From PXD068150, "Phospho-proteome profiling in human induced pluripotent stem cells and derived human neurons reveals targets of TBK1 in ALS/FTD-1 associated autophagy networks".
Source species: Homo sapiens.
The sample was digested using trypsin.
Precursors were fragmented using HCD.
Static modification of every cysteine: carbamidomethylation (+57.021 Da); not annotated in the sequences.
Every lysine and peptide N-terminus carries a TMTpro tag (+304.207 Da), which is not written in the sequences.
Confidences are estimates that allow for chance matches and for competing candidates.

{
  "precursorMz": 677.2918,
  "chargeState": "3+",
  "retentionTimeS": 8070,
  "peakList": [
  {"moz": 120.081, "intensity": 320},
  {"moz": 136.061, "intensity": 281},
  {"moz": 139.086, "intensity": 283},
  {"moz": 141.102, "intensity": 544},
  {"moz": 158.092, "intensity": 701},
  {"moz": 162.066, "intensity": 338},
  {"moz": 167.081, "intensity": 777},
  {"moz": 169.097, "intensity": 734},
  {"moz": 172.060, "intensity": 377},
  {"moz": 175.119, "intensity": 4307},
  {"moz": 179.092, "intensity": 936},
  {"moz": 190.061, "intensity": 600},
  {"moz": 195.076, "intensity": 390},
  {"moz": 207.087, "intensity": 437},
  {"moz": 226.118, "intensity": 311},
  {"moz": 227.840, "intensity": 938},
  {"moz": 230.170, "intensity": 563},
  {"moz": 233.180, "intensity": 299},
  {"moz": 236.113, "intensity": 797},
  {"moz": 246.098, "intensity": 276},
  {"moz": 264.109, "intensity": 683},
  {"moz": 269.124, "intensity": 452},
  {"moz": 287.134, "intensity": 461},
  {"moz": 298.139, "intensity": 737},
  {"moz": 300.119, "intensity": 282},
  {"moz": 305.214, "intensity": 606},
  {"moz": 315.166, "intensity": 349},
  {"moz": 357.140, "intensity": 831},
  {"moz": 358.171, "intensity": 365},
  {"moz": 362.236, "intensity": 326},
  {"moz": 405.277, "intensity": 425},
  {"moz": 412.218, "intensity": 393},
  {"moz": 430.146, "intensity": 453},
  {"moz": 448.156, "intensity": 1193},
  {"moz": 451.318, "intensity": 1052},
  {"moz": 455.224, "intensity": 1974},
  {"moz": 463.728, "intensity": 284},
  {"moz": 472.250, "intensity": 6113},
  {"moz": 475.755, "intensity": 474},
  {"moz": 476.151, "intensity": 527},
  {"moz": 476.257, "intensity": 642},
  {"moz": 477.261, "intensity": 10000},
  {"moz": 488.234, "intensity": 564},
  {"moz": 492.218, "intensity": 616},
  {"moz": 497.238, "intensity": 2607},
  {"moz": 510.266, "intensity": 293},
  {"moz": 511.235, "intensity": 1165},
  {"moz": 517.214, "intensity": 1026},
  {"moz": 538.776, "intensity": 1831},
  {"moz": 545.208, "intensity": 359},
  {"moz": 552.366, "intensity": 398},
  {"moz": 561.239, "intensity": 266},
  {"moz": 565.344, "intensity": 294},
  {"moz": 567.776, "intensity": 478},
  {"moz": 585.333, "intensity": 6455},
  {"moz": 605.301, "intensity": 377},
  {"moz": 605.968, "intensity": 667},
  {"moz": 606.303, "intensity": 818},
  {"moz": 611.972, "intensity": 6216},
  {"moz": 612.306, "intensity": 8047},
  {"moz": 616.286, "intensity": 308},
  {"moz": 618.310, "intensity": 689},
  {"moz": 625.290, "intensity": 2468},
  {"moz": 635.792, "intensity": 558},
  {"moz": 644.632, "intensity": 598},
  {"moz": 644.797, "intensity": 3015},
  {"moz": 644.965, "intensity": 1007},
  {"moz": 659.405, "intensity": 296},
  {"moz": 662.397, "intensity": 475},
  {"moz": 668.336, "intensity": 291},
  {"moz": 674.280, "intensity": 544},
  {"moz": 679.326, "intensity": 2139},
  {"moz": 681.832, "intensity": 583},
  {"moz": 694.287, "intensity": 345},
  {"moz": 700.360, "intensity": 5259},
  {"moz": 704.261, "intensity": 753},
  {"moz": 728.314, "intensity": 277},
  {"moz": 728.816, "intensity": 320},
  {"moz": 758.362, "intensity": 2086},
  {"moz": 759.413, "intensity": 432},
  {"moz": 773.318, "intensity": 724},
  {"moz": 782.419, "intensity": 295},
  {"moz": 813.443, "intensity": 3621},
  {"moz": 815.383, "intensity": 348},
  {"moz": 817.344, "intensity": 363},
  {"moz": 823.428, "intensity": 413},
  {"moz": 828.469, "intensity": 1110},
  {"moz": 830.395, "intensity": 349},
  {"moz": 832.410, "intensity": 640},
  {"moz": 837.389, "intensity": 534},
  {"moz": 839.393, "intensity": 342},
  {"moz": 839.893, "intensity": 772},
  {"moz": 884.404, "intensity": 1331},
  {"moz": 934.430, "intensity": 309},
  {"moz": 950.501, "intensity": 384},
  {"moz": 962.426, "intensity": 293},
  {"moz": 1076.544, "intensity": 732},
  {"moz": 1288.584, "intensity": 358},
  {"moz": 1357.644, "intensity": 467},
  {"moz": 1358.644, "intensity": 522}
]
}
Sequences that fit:
1. GDPS[Phospho]DGS[Phospho]HLDIPAER: 0.99
Molecular formula: C72[13C]7H127N21[15N]2O35P2; Monoisotopic mass: 2028.8516 Da; Intensity explained: 46%; Backbone bonds with an ion: 8 of 14; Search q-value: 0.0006; Protein match: Storkhead-box protein 2 (STOX2, Q9P2F5); Order not fixed by the main ion series: P3-S7, P12-E14
Ions assigned: int PA-CO 141.102, y1-NH3 158.092, int PA 169.097, y1 175.119, y2-NH3 287.134, int PAE 298.139, whole tag 305.214, y3-NH3 358.171, b1 362.236, y4-NH3 455.224, y4 472.250, y8++ 475.755, b2 477.261, y9-H3PO4++ 510.266, y10-H3PO4++ 538.776, y5 585.333, p-H3PO4+++ 644.632, p-H3PO4+++ isotope 644.965, b10-H3PO4++ 674.280, y6 700.360, y13-H3PO4++ 728.314, y13-H3PO4++ isotope 728.816, b5-H3PO4 758.362, y7 813.443, b6-H3PO4 815.383, y8 950.501, y10-H3PO4 1076.544